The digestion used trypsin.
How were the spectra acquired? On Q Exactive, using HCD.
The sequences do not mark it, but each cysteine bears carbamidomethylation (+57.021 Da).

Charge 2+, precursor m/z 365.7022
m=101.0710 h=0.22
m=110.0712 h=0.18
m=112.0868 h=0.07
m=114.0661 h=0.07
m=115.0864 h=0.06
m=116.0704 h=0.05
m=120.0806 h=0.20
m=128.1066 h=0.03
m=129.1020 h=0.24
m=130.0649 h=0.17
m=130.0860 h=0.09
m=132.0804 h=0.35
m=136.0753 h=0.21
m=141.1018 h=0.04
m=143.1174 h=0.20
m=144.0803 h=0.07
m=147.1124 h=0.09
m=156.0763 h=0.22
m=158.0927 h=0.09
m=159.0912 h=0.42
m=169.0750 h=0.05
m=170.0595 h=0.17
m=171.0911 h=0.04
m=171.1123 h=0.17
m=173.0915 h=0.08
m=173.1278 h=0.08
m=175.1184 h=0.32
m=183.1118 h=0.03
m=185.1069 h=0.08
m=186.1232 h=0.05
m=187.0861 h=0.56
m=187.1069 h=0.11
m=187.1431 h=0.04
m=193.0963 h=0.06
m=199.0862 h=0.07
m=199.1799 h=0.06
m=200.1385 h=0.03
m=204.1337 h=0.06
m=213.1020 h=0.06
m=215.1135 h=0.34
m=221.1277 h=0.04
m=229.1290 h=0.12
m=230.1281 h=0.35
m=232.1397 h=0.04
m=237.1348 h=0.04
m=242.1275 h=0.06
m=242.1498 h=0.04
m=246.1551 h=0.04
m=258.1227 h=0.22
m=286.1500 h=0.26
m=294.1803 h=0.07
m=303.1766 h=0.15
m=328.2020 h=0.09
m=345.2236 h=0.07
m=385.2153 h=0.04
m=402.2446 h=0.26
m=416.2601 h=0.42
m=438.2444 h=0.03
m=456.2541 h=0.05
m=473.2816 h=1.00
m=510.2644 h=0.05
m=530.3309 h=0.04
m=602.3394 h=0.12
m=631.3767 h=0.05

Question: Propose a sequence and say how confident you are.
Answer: WAAVAGR (confidence 0.99)

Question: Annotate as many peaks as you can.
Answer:
ion	m/z
y1 +R	175.12
y2 +G	232.14
y3 +A	303.18
y4 +V	402.24
y5 +A	473.28
b2 +WA	258.12
y1-17	158.09
y2-17	215.11
y3-17	286.15
y4-17	385.22
y5-17	456.25
a2	230.13
internal-AAV	242.15
immonium R-17	112.09
immonium W	159.09

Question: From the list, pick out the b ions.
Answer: b2.